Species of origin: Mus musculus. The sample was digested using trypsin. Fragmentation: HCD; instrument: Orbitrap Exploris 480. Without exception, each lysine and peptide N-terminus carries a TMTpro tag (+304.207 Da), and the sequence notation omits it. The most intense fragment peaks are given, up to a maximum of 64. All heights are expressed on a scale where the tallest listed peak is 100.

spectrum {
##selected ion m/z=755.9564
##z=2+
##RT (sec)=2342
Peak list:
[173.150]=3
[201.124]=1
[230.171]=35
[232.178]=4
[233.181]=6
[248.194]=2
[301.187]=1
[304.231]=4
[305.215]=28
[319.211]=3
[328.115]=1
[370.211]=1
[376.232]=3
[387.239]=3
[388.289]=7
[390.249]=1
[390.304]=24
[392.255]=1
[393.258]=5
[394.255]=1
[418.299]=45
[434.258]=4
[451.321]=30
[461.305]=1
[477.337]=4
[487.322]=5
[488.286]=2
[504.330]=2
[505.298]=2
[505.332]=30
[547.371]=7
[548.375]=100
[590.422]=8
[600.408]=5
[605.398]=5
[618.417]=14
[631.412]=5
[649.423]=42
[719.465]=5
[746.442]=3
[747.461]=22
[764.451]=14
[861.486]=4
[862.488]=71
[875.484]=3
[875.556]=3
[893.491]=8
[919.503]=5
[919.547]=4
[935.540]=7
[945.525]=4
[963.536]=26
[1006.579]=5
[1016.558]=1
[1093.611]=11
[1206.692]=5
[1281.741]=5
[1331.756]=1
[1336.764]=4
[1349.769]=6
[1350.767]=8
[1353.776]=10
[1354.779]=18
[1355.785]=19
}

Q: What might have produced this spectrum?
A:
1. LSLEDTPK, near certain, 99%

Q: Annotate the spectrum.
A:
  548.375 y2
  862.488 b5
  418.299 b1
  649.423 y3
  451.321 y1
  505.332 b2
  305.215 cleaved tag
  963.536 b6
  390.304 a1
  747.461 b4
  764.451 y4
  618.417 b3
  1093.611 y7
  893.491 y5
  590.422 a3
  935.540 a6
  487.322 b2-H2O
  631.412 y3-H2O
  1006.579 y6
  719.465 a4
  600.408 b3-H2O
  945.525 b6-H2O
  477.337 a2
  875.484 y5-H2O
  746.442 y4-H2O
  201.124 internal SL

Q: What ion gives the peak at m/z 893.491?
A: That peak, m/z 893.491, is y5: the last 5 residues (EDTPK), charge 1+.

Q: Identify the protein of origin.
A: Apolipoprotein B-100 (Apob, E9Q414), residues 286 to 293.

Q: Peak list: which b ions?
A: b1, b2, b3, b4, b5 and b6.